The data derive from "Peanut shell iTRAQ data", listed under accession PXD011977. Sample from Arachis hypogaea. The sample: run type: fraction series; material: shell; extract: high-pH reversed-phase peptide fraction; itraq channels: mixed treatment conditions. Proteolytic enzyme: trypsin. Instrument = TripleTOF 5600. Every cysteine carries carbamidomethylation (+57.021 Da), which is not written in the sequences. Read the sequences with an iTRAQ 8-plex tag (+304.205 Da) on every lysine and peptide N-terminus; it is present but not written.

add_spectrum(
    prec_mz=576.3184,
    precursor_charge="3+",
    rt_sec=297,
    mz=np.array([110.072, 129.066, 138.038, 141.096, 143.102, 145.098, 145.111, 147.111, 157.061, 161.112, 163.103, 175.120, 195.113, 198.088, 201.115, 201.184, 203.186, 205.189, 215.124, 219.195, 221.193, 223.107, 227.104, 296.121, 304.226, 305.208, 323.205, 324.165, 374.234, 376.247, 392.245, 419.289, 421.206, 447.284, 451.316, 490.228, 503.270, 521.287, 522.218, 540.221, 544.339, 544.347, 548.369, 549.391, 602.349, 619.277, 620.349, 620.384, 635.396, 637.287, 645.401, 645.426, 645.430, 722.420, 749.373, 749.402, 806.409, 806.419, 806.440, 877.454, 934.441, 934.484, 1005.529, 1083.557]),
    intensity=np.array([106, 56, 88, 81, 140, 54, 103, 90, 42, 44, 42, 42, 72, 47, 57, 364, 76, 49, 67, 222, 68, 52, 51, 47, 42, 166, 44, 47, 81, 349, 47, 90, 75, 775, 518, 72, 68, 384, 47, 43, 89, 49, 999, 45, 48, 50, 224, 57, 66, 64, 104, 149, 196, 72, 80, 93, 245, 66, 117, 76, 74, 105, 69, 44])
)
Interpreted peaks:
- 548.369: y2
- 451.316: y1
- 521.287: b2
- 620.349: b3
- 934.484: b7
- 749.402: b4
- 877.454: b6
- 1005.529: b8
- 503.270: b2-H2O
- 635.396: y3
- 806.419: b5
- 602.349: b3-H2O
- 392.245: b1
Potential peptides: {"SEVEGAGASSPK": "very likely, 90%"}
Chemical formula: C59[13C]14H123N19[15N]2O26
Theoretical neutral mass: 1725.9359 Da
Mass error: -1.4 ppm
Bonds covered: 11 of 11
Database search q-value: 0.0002
Order taken from the database: none